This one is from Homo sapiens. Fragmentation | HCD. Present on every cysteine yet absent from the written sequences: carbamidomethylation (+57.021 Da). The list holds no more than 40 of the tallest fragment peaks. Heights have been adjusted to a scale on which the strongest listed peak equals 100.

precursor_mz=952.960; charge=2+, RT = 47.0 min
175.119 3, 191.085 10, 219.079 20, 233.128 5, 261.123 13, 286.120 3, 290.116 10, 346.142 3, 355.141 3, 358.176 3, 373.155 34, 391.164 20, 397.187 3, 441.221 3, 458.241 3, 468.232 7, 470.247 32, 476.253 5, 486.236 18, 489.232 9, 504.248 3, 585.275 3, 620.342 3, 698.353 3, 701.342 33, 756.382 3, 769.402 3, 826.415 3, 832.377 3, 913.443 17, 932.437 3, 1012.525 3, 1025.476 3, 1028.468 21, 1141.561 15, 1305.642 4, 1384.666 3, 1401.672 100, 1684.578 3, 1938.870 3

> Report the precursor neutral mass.
A neutral mass of 1903.905 Da follows from (m/z − 1.00728) × 2.

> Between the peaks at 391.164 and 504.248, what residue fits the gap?
Gap 113.084: leucine or isoleucine (L/I), residue mass 113.084.

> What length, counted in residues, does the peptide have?
Length: 18 residues.

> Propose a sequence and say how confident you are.
SMATLPYLDSGALDGTHR
Est. probability: 99%

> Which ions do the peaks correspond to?
y1 (175.119), a2 (191.085), b2 (219.079), int(PY-CO) (233.128), int(PY) (261.123), b3 (290.116), b4-H2O (373.155), b4 (391.164), y4 (470.247), a5 (476.253), b5-H2O (486.236), int(PYLD) (489.232), b5 (504.248), y5 (585.275), y6 (698.353), y13²⁺ (701.342), y7 (769.402), y8 (826.415), y9 (913.443), y10 (1028.468), y11 (1141.561), y13 (1401.672)

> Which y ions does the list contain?
y1, y4, y5, y6, y7, y8, y9, y10, y11 and y13.

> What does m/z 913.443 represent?
It is y9 at m/z 913.443: the last 9 residues (SGALDGTHR), charge 1+.

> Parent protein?
CMP-N-acetylneuraminate-beta-galactosamide-alpha-2,3-sialyltransferase 2 (ST3GAL2, Q16842), residues 30 to 47.

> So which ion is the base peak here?
m/z 1401.672 represents y13, namely the last 13 residues (PYLDSGALDGTHR), charge 1+.